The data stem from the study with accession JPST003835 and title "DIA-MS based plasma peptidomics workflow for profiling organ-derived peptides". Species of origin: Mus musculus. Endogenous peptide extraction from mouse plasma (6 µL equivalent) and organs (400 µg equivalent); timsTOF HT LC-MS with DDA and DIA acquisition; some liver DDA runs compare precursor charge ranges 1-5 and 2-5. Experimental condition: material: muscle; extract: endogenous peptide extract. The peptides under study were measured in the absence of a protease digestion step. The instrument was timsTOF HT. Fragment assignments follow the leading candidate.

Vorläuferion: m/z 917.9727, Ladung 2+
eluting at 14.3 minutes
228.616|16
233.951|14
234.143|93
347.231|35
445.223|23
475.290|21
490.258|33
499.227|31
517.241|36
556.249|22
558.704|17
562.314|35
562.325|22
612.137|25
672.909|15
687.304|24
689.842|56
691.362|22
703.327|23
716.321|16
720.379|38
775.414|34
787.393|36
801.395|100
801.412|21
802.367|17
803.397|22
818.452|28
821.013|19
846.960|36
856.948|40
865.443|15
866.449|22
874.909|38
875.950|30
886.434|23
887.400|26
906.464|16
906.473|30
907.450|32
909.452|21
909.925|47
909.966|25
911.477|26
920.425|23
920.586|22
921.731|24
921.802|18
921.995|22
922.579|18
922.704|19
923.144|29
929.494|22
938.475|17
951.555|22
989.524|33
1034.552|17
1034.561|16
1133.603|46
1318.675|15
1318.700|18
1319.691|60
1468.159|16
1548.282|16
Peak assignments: 234.143 -> y2, 347.231 -> y3, 475.290 -> y4, 499.227 -> b6-18, 517.241 -> b6, 556.249 -> b7-18, 562.325 -> y5, 691.362 -> y6, 801.395 -> b9, 801.412 -> y7-18, 856.948 -> b17-17^2+, 865.443 -> b17^2+, 906.464 -> y8, 909.452 -> precursor-17^2+, 911.477 -> b10-18, 929.494 -> b10, 1034.552 -> y9, 1133.603 -> y10, 1318.700 -> y12
Proposed peptide: SGGPAFGQVKSQESQIKS
P(correct): 99%
PTMs: none
Chemical formula: C78H127N23O28
Monoisotopic mass: 1833.9221 Da
Matched intensity: 35%
Bonds covered: 10 of 17
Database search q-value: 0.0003